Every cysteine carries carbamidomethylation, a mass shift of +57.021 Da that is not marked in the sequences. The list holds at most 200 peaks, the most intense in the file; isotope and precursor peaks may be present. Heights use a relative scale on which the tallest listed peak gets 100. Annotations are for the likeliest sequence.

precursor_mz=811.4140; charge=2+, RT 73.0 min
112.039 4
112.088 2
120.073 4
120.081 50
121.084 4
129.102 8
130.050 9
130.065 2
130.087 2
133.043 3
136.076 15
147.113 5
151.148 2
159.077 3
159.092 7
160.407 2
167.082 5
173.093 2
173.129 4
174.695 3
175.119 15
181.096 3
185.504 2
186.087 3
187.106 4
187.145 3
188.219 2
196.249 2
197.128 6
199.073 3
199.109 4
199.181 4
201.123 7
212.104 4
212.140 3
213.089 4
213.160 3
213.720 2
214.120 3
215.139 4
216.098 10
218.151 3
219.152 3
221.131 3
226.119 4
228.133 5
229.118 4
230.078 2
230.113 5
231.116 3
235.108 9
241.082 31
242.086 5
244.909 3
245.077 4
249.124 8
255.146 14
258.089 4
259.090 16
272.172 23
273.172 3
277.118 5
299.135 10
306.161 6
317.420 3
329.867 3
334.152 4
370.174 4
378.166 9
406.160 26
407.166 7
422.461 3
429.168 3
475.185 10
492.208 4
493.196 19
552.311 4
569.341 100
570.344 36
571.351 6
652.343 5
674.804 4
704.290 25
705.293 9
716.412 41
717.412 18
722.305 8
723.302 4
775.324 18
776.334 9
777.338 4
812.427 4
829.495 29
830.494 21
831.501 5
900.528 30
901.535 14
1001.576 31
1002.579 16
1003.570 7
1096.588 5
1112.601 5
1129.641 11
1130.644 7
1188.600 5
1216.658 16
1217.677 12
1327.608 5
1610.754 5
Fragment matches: imm R-NH3 at 112.088; imm F at 120.081; imm F isotope at 121.084; b1 at 130.050; TA internal at 173.093; SL-CO internal at 173.129; y1 at 175.119; SL internal at 201.123; QT-H2O internal at 212.104; SQ internal at 216.098; QT internal at 230.113; FS internal at 235.108; b2-H2O at 241.082; b2-H2O isotope at 242.086; EF-CO internal at 249.124; y2-NH3 at 255.146; b2 at 259.090; y2 at 272.172; y2 isotope at 273.172; EF internal at 277.118; a3 at 378.166; b3 at 406.160; b3 isotope at 407.166; b4-H2O at 475.185; EFSQ internal at 492.208; b4 at 493.196; y5-NH3 at 552.311; y5 at 569.341; y5 isotope at 570.344; y5 2nd isotope at 571.351; b6-H2O at 704.290; b6-H2O isotope at 705.293; y6 at 716.412; y6 isotope at 717.412; b6 at 722.305; b7-H2O at 775.324; b7-H2O isotope at 776.334; b7-H2O 2nd isotope at 777.338; y7 at 829.495; y7 isotope at 830.494; y7 2nd isotope at 831.501; y8 at 900.528; y8 isotope at 901.535; y9 at 1001.576; y9 isotope at 1002.579; y10-NH3 at 1112.601; y10 at 1129.641; y10 isotope at 1130.644; y11 at 1216.658
Possible identities:
1) [+42.0106]-SEFSQTALFPSLPR - 99%
Elemental formula: C74H112N18O23
Precursor mass error: -0.8 ppm
Bonds covered: 11 of 13
Observed mass: 1620.813 Da
Residues whose order the peaks leave open: P10-L12

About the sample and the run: Proteins were cut into peptides with trypsin. Fragment ions were generated by HCD.